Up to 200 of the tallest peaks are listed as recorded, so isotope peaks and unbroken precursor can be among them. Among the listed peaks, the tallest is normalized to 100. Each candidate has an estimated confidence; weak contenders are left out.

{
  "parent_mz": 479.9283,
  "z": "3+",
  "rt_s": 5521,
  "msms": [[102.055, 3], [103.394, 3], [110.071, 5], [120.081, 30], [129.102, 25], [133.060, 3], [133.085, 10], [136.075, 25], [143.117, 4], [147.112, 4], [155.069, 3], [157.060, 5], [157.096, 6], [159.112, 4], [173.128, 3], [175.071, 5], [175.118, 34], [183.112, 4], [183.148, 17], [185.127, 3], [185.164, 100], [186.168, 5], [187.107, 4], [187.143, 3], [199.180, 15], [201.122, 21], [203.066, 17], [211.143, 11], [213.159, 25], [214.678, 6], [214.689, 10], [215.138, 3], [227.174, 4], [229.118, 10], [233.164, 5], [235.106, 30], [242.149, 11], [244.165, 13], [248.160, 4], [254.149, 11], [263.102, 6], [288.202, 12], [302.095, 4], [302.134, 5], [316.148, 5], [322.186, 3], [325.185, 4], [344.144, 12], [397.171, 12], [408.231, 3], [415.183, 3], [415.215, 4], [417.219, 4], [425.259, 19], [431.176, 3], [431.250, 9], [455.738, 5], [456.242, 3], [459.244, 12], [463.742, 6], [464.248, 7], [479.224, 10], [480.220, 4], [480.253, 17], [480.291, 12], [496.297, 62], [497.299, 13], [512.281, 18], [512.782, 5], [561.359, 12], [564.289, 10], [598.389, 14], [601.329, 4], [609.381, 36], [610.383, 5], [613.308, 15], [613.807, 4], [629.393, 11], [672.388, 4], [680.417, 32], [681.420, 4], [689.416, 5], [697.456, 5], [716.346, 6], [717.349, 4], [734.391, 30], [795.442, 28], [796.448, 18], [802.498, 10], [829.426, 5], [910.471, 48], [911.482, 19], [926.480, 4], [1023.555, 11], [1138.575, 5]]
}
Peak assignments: 110.071 (H immonium) | 159.112 (internal VS-CO) | 175.071 (internal SD-CO) | 175.118 (y1) | 185.127 (internal AI) | 185.164 (a2) | 186.168 (a2 13C) | 187.107 (internal VS) | 201.122 (internal DL-CO) | 203.066 (internal SD) | 213.159 (b2) | 229.118 (internal DL) | 288.202 (y2) | 302.095 (internal DDA) | 302.134 (internal VSD) | 316.148 (internal SDL) | 322.186 (internal IAH) | 344.144 (internal DLD) | 408.231 (y3-NH3) | 415.183 (internal LDDA) | 415.215 (b4) | 425.259 (y3) | 431.176 (internal SDLD) | 455.738 (y8++) | 456.242 (y8++ 13C) | 496.297 (y4) | 497.299 (y4 13C) | 512.281 (y9++) | 512.782 (y9++ 13C) | 609.381 (y5) | 610.383 (y5 13C) | 613.308 (y11++) | 613.807 (y11++ 13C) | 680.417 (y6) | 681.420 (y6 13C) | 795.442 (y7) | 796.448 (y7 13C) | 910.471 (y8) | 911.482 (y8 13C) | 1023.555 (y9) | 1138.575 (y10)
Leading candidate: IVSDLDDAIAHIR
Chance of being right: 0.99
Elemental formula: C62H104N18O21; Error: +0.5 ppm; Explained intensity: 56%; Bond coverage: 11 of 12; Measured neutral mass: 1436.763 Da; Order not fixed by the main ion series: I1-V2

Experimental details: Enzyme used for proteolysis: trypsin. What were the spectra measured on? Q Exactive HF.